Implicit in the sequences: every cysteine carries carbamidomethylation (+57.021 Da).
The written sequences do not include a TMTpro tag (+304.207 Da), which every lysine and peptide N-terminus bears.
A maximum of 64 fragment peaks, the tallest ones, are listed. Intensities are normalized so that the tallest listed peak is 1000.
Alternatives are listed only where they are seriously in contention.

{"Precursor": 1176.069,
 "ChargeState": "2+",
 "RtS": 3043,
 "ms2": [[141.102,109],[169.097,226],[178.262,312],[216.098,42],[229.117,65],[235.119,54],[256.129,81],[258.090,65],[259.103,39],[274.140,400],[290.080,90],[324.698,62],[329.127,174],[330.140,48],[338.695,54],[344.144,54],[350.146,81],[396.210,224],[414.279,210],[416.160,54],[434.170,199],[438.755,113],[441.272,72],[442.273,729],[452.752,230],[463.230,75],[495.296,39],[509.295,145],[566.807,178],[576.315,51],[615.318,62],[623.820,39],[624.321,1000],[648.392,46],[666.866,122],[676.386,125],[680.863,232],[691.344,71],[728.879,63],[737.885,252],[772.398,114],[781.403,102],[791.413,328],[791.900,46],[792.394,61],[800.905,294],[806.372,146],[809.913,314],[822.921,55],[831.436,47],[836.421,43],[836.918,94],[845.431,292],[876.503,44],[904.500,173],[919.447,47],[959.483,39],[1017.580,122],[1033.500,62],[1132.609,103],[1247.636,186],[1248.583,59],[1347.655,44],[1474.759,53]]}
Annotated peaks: 141.102 is internal-PA-CO | 169.097 is internal-PA | 216.098 is internal-SGA | 229.117 is internal-DI | 235.119 is internal-PH | 256.129 is y3-H2O | 258.090 is internal-CP | 259.103 is internal-NSG | 274.140 is y3 | 290.080 is internal-EC | 329.127 is internal-CPA | 330.140 is internal-NSGA | 344.144 is internal-IDD | 350.146 is internal-PHD | 414.279 is a1 | 416.160 is y4-H2O | 434.170 is y4 | 442.273 is b1 | 463.230 is internal-PHDI | 576.315 is internal-PHDII | 648.392 is a3 | 676.386 is b3 | 680.863 is b9++ | 691.344 is internal-PHDIID | 728.879 is b10-H2O++ | 737.885 is b10++ | 772.398 is b11-H2O++ | 781.403 is b11++ | 791.413 is b4 | 800.905 is b12-H2O++ | 809.913 is b12++ | 836.421 is b13-H2O++ | 836.918 is b13-NH3++ | 845.431 is b13++ | 876.503 is a5 | 904.500 is b5 | 959.483 is b15++ | 1017.580 is b6 | 1132.609 is b7 | 1247.636 is b8 | 1474.759 is b10
Sequence: HPHDIIDDINSGAVECPAS
Est. probability: 99%
Mods: only the fixed ones
Monoisotopic mass: 2350.1184 Da
Explained intensity: 65%
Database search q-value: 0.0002
From protein: Large ribosomal subunit protein uL11 (Rpl12, P35979)
Residues: 147-165
Observed mass: 2350.123 Da

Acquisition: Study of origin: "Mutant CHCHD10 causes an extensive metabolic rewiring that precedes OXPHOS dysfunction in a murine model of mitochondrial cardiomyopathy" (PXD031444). The sample is from Mus musculus. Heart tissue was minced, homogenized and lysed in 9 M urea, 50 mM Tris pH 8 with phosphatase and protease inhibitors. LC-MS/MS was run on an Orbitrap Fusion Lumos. Conditions of this sample: material: heart. Proteolysis: trypsin. The peptide ions were fragmented by HCD; the mass spectrometer was Orbitrap Fusion Lumos.